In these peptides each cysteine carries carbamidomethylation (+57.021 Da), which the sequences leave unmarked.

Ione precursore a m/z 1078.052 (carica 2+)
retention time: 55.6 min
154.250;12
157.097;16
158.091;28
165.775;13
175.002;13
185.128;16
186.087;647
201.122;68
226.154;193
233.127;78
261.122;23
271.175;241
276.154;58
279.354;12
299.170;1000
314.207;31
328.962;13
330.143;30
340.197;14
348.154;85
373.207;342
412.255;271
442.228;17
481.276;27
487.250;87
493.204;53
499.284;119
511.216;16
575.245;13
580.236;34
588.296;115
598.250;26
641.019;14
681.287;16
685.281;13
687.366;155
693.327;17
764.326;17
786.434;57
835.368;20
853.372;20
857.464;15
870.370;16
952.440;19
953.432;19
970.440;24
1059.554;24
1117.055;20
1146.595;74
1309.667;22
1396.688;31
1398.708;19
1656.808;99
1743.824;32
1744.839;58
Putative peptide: [+43.0058]-AALLSPYSYSTTAVVTNPKE
Confidence: 99%
Share of listed intensity explained: 90%
Cleavages seen: 15 of 19
From protein: Transthyretin (TTR, P02766)
Protein positions: 128-147
Precursor neutral mass: 2154.089 Da
Interpreted peaks: 276.154 = y2; 373.207 = y3; 487.250 = y4; 588.296 = y5; 687.366 = y6; 786.434 = y7; 857.464 = y8; 1059.554 = y10; 1146.595 = y11; 1309.667 = y12; 1396.688 = y13; 1656.808 = y15; 1743.824 = y16; 186.087 = b2; 299.170 = b3; 412.255 = b4; 499.284 = b5; 481.276 = b5-18; 158.091 = a2; 271.175 = a3; 185.128 = int(AL); 201.122 = int(LS); 226.154 = int(PK); 233.127 = int(PY-28); 261.122 = int(PY); 314.207 = int(LLS); 330.143 = int(SPY-18); 340.197 = int(NPK); 348.154 = int(SPY); 511.216 = int(PYSY); 598.250 = int(PYSYS); 1744.839 = y16 13C

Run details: Sample from Homo sapiens. Experimental condition: material: lung tissue; clinical group: lung squamous cell carcinoma tumor; method: label-free LC-MS/MS, Q Exactive, basic reversed-phase fractionation; fraction: bRPLC fraction 03. The method of fragmentation was HCD.